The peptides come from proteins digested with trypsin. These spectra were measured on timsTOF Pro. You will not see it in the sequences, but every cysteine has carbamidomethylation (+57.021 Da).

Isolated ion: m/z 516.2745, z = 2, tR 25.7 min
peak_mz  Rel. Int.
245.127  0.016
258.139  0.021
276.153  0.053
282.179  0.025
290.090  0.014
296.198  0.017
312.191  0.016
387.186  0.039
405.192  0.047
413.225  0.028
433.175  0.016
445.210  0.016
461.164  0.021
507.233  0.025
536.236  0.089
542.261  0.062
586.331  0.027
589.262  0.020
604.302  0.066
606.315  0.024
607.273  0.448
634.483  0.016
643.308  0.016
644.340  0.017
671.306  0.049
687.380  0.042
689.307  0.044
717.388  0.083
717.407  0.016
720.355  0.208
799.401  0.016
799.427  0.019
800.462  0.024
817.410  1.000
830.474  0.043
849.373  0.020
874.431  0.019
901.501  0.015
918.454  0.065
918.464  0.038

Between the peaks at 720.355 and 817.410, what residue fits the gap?
A residue mass of 97.053, that of proline (P), matches the observed gap of 97.055.

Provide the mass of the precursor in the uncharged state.
The neutral mass is 1030.534 Da, from (m/z − 1.00728) × 2.

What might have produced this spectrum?
ITPIAMEEK [confident, 99%]

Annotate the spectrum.
276.153: y2
405.192: y3
536.236: y4
607.273: y5
720.355: y6
817.410: y7
918.464: y8
312.191: b3
387.186: y3-H2O
589.262: y5-H2O
799.401: y7-H2O
282.179: PIA internal
445.210: IAME internal
461.164: AMEE internal
542.261: PIAME internal
671.306: PIAMEE internal

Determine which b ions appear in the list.
b3.